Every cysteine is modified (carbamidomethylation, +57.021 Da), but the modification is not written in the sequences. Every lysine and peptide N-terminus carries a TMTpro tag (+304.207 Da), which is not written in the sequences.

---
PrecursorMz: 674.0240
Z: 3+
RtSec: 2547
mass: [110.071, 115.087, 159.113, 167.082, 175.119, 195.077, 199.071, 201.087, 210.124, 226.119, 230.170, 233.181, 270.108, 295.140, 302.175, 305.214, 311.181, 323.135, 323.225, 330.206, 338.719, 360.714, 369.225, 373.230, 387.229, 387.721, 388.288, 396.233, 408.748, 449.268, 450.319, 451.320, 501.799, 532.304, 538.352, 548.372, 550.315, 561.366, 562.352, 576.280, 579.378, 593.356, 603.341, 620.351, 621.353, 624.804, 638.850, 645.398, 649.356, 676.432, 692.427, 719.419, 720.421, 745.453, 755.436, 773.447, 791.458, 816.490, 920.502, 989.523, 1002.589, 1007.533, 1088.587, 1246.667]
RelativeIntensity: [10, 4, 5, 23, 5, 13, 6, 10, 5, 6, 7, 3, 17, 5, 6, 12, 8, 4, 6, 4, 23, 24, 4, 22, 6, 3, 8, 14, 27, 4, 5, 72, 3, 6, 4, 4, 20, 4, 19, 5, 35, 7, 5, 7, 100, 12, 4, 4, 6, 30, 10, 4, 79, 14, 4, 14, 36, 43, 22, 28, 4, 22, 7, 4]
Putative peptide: GSTAVAESVAS[+79.9663]PQK
Probability correct: 99%
Close rivals: none
Mods: phosphorylation on S11
Monoisotopic mass: 2019.0535 Da
Intensity explained: 74%
Bond coverage: 10 of 13
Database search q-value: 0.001
Protein: TP53-binding protein 1 (TP53BP1, Q12888)
Species: Homo sapiens
Observed mass: 2019.050 Da
Termini: one end was not made by the enzyme
Residues the ladder does not order: G1-S2, V9-S11
Peak annotations: AE internal at 201.087, PQ internal at 226.119, cleaved tag at 305.214, y3-NH3++ at 330.206, y3++ at 338.719, y4-H3PO4++ at 373.230, y5-H3PO4++ at 408.748, b2 at 449.268, y1 at 451.320, y7-H3PO4++ at 501.799, b3-H2O at 532.304, b3 at 550.315, y2-H2O at 561.366, y2-NH3 at 562.352, y2 at 579.378, a4 at 593.356, b4-H2O at 603.341, b4 at 621.353, y3 at 676.432, a5 at 692.427, b5 at 720.421, y4-H3PO4 at 745.453, b6-H2O at 773.447, b6 at 791.458, y5-H3PO4 at 816.490, b7 at 920.502, b8-H2O at 989.523, y7-H3PO4 at 1002.589, b8 at 1007.533, b9-H2O at 1088.587, b11-H3PO4 at 1246.667

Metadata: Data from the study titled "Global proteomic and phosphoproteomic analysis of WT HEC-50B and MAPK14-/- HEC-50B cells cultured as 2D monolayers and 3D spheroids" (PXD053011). Derived from Homo sapiens. The protease used was trypsin. The fragmentation method was HCD, and the measurements were made on Orbitrap Exploris 480.